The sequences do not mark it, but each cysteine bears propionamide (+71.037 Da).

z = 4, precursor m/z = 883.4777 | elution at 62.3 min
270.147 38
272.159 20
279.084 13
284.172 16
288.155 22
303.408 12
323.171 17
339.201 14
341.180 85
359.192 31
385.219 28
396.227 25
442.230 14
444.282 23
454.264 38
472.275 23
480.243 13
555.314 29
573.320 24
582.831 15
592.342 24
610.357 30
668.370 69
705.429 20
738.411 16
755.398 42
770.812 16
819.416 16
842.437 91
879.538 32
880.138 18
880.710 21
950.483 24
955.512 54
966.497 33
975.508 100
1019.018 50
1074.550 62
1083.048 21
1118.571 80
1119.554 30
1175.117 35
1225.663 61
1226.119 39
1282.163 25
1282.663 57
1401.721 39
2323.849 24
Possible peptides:
1. SLSALTGPQLLTLAQSPAGSHVFDAILSSPSVTHK | 99%
Molecular formula: C157H256N42O50; Theoretical neutral mass: 3529.8780 Da; Precursor error: +1.0 ppm; Bond coverage: 17 of 34; Residues the ladder does not order: S1-S3, G7-L10, L11-T12, P17-V22, F23-I26, P30-V32, H34-K35
Assignments:
270.147 → b3-H2O
272.159 → internal LSA
284.172 → y2
288.155 → b3
339.201 → internal PQL
341.180 → b4-H2O
359.192 → b4
385.219 → y3
444.282 → a5
454.264 → b5-H2O
472.275 → b5
555.314 → b6-H2O
573.320 → b6
668.370 → y6
755.398 → y7
842.437 → y8
955.512 → y9
966.497 → y19-H2O²⁺
975.508 → y19²⁺
1019.018 → y20²⁺
1074.550 → y21-NH3²⁺
1083.048 → y21²⁺
1118.571 → y22²⁺
1175.117 → y23²⁺
1282.163 → y25²⁺
1282.663 → y25²⁺ 13C
1401.721 → y13

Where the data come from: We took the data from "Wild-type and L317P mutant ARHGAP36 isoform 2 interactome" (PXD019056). Sample organism: Mus musculus. Recorded for this sample: strain: NIH-3T3; material: fibroblast cells; treatment: retroviral transduction of ARHGAP36-LAP; time: 24 hours after transduction; medium: DMEM with 10% calf serum; extract: LAP tandem affinity purification (anti-GFP and S-protein beads), on-bead digest. enzyme=trypsin.